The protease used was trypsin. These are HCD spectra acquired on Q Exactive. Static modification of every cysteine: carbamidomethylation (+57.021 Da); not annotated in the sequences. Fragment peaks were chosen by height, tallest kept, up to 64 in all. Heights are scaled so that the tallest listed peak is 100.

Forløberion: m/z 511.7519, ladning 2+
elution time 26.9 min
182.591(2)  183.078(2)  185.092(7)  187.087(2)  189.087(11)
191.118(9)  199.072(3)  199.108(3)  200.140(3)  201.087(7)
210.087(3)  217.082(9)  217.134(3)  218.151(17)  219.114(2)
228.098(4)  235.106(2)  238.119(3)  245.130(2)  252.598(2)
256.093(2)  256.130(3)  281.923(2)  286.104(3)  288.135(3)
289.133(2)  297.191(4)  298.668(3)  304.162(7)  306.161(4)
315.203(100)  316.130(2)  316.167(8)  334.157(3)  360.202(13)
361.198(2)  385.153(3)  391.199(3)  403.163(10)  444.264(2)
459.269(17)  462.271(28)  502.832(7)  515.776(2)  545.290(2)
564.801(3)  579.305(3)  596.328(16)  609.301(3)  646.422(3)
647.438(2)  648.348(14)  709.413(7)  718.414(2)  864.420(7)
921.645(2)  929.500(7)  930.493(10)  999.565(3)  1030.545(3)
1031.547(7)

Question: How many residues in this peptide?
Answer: The peptide has 9 residues.

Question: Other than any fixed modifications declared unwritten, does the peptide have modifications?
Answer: No modification to report.

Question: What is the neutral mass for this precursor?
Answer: With 1.00728 as the proton mass, (m/z − 1.00728) × 2 = 1021.489 Da.

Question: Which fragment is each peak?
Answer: 189.087 [SE-CO internal]; 199.072 [SE-H2O internal]; 200.140 [y2-H2O]; 217.082 [SE internal]; 217.134 [FP-CO internal]; 218.151 [y2]; 228.098 [b3-H2O]; 245.130 [FP internal]; 288.135 [EW-CO internal]; 297.191 [y3-H2O]; 306.161 [WF-CO internal]; 315.203 [y3]; 316.130 [EW internal]; 316.167 [y5-NH3(2+)]; 334.157 [WF internal]; 385.153 [SEW-H2O internal]; 403.163 [SEW internal]; 462.271 [y4]; 648.348 [y5]; 864.420 [y7]

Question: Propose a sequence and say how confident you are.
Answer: ASSEWFPAK, 0.99

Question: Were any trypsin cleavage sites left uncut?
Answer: There are none.

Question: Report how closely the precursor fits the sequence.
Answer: Computed m/z 511.7507, giving +2.3 ppm error.

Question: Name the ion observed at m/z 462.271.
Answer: m/z 462.271 is labelled y4, which refers to the last 4 residues (FPAK), charge 1+.